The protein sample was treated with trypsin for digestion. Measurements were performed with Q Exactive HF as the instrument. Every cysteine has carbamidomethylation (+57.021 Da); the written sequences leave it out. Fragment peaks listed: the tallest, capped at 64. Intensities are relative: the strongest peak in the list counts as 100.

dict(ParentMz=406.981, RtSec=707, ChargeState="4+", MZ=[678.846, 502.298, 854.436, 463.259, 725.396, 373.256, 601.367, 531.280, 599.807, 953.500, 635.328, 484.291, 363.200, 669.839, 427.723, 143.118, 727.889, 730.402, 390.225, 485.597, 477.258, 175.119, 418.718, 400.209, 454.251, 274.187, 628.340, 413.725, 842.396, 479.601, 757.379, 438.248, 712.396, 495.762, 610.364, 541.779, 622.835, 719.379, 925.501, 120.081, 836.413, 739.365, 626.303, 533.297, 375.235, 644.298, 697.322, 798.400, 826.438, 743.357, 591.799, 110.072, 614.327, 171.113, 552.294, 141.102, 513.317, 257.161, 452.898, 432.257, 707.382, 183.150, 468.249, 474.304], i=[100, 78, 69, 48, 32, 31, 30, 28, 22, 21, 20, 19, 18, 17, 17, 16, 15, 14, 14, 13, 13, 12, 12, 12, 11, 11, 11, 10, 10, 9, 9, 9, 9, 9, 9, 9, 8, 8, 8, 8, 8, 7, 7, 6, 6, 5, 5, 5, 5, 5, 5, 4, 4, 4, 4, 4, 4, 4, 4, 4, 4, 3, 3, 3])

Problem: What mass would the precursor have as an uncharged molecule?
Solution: Computed: 1623.895 Da. Method: (m/z − 1.00728) × 4.

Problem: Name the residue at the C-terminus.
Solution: Arginine, i.e. R.

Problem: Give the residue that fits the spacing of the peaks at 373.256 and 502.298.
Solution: The match is glutamate (E): gap 129.042, residue mass 129.043.

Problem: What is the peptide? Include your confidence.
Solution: AVPIRKDDEVEVVR
Probability correct: 0.99
Not ruled out: none found

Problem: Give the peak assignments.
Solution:
- 175.119: y1
- 274.187: y2
- 373.256: y3
- 502.298: y4
- 601.367: y5
- 730.402: y6
- 622.835: y10^2
- 171.113: b2
- 257.161: y2-17
- 484.291: y4-18
- 712.396: y6-18
- 143.118: a2
- 513.317: int(IRKD)
- 610.364: int(PIRKD)
- 725.396: int(PIRKDD)

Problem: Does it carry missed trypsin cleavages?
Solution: Number missed: 2, directly after R5 and K6.